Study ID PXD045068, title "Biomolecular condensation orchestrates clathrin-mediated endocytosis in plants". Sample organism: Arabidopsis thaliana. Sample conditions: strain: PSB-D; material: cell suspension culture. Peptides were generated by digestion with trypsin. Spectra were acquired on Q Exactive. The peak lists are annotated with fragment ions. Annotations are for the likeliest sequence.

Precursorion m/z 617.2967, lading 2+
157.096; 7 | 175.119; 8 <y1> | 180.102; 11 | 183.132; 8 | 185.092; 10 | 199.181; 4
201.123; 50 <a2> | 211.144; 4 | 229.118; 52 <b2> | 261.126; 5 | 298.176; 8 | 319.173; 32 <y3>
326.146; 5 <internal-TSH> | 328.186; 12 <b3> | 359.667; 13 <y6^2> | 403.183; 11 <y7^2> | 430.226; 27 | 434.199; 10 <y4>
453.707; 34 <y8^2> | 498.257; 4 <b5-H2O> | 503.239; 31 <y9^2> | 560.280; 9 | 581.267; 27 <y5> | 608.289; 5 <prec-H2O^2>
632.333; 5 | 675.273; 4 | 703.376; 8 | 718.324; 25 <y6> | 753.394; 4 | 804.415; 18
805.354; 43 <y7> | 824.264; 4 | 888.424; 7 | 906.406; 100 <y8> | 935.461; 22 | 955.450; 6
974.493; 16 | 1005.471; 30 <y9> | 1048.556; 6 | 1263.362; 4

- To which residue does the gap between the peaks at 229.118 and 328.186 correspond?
  The difference is 99.068, which corresponds to valine (V), residue mass 99.068.

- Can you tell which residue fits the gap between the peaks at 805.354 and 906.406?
  Measured gap 101.052 versus residue mass 101.048: a match to threonine (T).

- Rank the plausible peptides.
  1. DLVTSHFDSGR: 99%